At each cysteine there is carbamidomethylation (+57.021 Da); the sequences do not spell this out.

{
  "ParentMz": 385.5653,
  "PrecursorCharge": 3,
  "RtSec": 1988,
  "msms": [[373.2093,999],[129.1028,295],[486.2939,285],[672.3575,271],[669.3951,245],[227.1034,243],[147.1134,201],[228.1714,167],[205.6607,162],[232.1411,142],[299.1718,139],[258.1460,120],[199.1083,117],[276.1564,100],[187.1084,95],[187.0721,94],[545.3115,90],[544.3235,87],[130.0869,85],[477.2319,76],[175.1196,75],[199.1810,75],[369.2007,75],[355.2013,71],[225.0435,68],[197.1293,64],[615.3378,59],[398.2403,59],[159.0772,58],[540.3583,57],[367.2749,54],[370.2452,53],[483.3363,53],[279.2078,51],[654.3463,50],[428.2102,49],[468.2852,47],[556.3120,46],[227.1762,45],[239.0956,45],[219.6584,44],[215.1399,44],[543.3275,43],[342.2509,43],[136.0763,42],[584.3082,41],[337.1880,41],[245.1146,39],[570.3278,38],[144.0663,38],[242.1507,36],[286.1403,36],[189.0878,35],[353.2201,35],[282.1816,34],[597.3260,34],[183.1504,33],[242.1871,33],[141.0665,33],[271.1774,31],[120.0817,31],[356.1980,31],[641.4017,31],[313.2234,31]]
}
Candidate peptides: {"LKAAVGELPEK": "99%"}
Formula: C52H91N13O16 | Monoisotopic mass: 1153.6707 Da | Mass error: +2.9 ppm | Backbone bonds with an ion: 8 of 10 | Measured neutral mass: 1153.674 Da | Order taken from the database: L1-K2, A4-V5
Assignments:
- 373.2093: y3
- 129.1028: y1-H2O
- 486.2939: y4
- 672.3575: y6
- 669.3951: b7
- 227.1034: PE internal
- 147.1134: y1
- 299.1718: AAVG internal
- 258.1460: y2-H2O
- 199.1083: PE-CO internal
- 276.1564: y2
- 187.1084: y3(2+)
- 187.0721: GE internal
- 130.0869: y1-NH3
- 355.2013: y3-H2O
- 615.3378: y5
- 159.0772: GE-CO internal
- 370.2452: KAAV internal
- 654.3463: y6-H2O
- 468.2852: y4-H2O
- 242.1507: AAV internal
- 286.1403: VGE internal
- 597.3260: y5-H2O
- 242.1871: b2
- 271.1774: KAA internal
- 641.4017: a7
- 313.2234: b3

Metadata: Organism of origin: Homo sapiens. MS2 fragmentation method: HCD.